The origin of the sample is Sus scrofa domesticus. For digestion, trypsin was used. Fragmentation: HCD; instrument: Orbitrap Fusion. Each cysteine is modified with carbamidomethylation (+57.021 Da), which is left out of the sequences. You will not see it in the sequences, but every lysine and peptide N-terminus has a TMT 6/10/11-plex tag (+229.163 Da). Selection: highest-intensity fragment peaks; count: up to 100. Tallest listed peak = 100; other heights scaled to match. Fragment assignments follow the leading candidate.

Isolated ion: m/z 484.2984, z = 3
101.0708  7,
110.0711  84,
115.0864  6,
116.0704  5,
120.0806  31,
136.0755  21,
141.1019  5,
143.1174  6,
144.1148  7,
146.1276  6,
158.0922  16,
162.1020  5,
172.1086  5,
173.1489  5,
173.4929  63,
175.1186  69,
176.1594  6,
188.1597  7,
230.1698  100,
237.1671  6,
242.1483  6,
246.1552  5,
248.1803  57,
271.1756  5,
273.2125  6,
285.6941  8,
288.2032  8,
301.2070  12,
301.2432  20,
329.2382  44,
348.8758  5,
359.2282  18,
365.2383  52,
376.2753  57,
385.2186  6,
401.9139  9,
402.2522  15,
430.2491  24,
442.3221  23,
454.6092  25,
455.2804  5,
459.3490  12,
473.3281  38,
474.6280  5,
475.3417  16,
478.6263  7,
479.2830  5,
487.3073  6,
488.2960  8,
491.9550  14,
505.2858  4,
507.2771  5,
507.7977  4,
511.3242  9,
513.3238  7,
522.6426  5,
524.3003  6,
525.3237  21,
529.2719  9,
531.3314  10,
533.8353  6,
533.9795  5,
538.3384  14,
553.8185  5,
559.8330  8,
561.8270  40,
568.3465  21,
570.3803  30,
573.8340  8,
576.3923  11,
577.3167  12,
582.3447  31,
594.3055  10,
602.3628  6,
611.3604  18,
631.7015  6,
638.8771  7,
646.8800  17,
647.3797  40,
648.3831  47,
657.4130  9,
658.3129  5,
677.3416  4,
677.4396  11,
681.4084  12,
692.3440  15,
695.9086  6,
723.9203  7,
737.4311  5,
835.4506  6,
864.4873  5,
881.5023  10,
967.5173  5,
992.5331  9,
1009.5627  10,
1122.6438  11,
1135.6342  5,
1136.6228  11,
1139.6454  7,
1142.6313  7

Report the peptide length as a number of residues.
Peptide length = 10 residues.

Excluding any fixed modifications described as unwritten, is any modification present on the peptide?
Negative.

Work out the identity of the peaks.
y1 +R 175.1186, y4 +VRT 531.3314, y7 +VNH 881.5023, y8 +Q 1009.5627, y8++ 505.2858, y9 +L 1122.6438, y9++ 561.8270, b1 +V 329.2382, b2 +L 442.3221, b3 +Q 570.3803, y1-NH3 158.0922, y4-H2O 513.3238, y8-NH3 992.5331, a1 301.2432, precursor-NH3+++ 478.6263, int NHVR 507.2771, imm(Q) 101.0708, imm(H) 110.0711, cleaved tag 230.1698

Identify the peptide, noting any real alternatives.
VLQVNHVRTR - 0.99

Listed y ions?
y1, y4, y7, y8 and y9.

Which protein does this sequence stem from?
Glutamate receptor interacting protein 2 (GRIP2, A0A8D0JZ49), residues 990 to 999; number of other genes with the same peptide: 2.